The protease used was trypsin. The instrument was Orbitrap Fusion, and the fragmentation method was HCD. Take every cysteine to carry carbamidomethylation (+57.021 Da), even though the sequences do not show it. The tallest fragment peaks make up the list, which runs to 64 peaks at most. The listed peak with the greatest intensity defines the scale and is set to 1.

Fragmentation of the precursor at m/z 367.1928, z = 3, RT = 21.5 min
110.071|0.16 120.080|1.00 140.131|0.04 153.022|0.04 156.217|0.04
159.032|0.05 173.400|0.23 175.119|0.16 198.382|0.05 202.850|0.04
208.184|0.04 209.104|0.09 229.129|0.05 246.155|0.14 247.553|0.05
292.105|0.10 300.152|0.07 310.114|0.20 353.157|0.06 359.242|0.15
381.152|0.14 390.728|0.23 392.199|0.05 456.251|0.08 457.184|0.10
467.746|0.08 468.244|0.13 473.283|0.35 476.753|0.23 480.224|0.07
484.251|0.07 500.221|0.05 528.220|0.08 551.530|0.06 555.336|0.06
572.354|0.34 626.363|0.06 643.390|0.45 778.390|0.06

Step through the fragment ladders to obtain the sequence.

The precursor appears at m/z 367.1928 with charge 3+; its neutral mass is 1098.557 Da.

For the y series, read from the C-terminus and start from water plus a proton (19.018):
y1 175.119: +156.101 = R
y2 246.155: +71.036 = A
y3 359.242: +113.087 = L/I
y4 473.283: +114.041 = N
y5 572.354: +99.071 = V
y6 643.390: +71.036 = A
Difference between MH+ and the last y ion: 456.17 = a gap, not read here

b-ion series, N-terminus onward, starting at 1.007 (a proton):
b ion 457.184: +456.177 = a gap, not read here
b ion 528.220: +71.036 = A

What the steps support is [gap 456.177]AVNLAR; they leave the rest open. Any L could be I.

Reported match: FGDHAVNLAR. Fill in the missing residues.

FGDH accounts for the 456.177 gap (calc. 456.176).
Peptide mass: 1098.557 Da (calculated).

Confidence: 99%
Marked peaks: 110.071: imm. H | 120.080: imm. F | 175.119: y1 | 209.104: internal HA | 229.129: y2-NH3 | 246.155: y2 | 310.114: internal GDH | 359.242: y3 | 381.152: internal GDHA | 390.728: y7^2+ | 457.184: b4 | 467.746: y9-H2O^2+ | 473.283: y4 | 476.753: y9^2+ | 528.220: b5 | 572.354: y5 | 626.363: y6-NH3 | 643.390: y6